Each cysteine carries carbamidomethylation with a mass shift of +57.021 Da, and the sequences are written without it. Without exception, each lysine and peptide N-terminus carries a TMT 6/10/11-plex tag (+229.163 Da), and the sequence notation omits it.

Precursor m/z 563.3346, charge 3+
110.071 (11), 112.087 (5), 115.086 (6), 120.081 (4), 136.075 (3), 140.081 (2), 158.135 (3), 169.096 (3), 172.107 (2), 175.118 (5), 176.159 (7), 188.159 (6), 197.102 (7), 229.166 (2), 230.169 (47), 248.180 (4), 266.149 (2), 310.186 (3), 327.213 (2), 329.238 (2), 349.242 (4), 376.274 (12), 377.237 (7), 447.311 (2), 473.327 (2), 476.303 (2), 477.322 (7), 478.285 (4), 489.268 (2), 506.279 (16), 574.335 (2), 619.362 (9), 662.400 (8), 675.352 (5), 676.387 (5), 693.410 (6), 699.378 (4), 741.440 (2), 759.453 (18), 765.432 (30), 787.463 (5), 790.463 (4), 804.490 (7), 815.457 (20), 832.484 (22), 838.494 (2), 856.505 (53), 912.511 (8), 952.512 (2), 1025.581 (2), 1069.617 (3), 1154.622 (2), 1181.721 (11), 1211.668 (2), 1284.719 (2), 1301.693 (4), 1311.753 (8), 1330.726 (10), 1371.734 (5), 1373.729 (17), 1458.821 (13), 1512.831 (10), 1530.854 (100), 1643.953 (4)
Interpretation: FELGRPPANTK (prob. 99%)
PTMs: only the fixed ones; Formula: C71[13C]8H128N18[15N]2O20; Error: -0.2 ppm; Explained intensity: 47%; Source protein: 40S ribosomal protein S8 (NEMVEDRAFT_v1g195152, A7T0C1); Protein positions: 27-37; Observed mass: 1686.982 Da
What each peak is: 856.51 -> y(6), 230.17 -> whole tag, 832.48 -> b(5), 815.46 -> b(5)-NH3, 759.45 -> y(5), 506.28 -> b(2), 376.27 -> y(1), 619.36 -> b(3), 1311.75 -> y(10), 662.40 -> y(4), 912.51 -> b(6)-NH3, 804.49 -> a(5), 477.32 -> y(2), 377.24 -> b(1), 676.39 -> b(4), 112.09 -> imm(R-NH3), 120.08 -> imm(F), 478.29 -> a(2), 349.24 -> a(1), 327.21 -> int(LGR), 574.34 -> y(3)-NH3, 838.49 -> y(6)-H2O, 266.15 -> int(PPA), 1211.67 -> b(9), 741.44 -> y(5)-H2O

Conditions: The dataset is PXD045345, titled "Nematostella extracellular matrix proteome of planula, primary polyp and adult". The analysed material came from Nematostella vectensis. Experimental condition: material: decellularized mesoglea (extracellular matrix). Proteins were digested with trypsin. What were the spectra measured on? Q Exactive.